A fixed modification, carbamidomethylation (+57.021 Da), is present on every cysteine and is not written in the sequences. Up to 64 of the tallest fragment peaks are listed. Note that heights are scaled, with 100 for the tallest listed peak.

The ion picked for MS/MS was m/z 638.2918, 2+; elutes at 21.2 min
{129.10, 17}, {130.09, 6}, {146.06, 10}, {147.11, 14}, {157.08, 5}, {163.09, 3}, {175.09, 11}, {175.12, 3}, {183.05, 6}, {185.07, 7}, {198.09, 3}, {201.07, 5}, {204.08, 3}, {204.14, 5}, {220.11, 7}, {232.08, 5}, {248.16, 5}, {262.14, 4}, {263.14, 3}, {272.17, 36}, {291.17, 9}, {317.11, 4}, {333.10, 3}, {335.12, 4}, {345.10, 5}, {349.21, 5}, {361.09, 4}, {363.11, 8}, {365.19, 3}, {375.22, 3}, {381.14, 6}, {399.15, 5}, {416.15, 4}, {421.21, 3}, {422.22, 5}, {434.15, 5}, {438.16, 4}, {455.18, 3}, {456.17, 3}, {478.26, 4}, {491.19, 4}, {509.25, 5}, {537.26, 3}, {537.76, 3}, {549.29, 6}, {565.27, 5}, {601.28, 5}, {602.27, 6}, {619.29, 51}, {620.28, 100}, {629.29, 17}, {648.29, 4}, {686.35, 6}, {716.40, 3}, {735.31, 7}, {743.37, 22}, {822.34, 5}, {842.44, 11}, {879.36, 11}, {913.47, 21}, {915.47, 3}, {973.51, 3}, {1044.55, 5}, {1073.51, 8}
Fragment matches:
147.11 y1 +K
248.16 y2 +T
349.21 y3 +T
478.26 y4 +E
549.29 y5 +A
686.35 y6 +H
743.37 y7 +G
842.44 y8 +V
913.47 y9 +A
1073.51 y10 +C
537.26 y10++
363.11 b2 +W[Oxidation]C
434.15 b3 +A
129.10 y1-H2O
130.09 y1-NH3
345.10 b2-H2O
455.18 b8-H2O++
175.09 a1
335.12 a2
629.29 parent-H2O++
365.19 internal AVGH
537.76 y10++ isotope
Likeliest peptide: W[Oxidation]CAVGHAETTK (90%)
PTMs: oxidation on W1
Chemical formula: C54H82N16O18S
Calculated monoisotopic mass: 1274.5714 Da
Cleavages seen: 10 of 10
Measured neutral mass: 1274.569 Da
Residues the ladder does not order: none

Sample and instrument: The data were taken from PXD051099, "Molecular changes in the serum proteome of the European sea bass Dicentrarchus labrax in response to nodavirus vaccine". Taxon: Dicentrarchus labrax. Conditions of this sample: material: blood serum. The digesting enzyme was trypsin. Instrument = Orbitrap Exploris 480.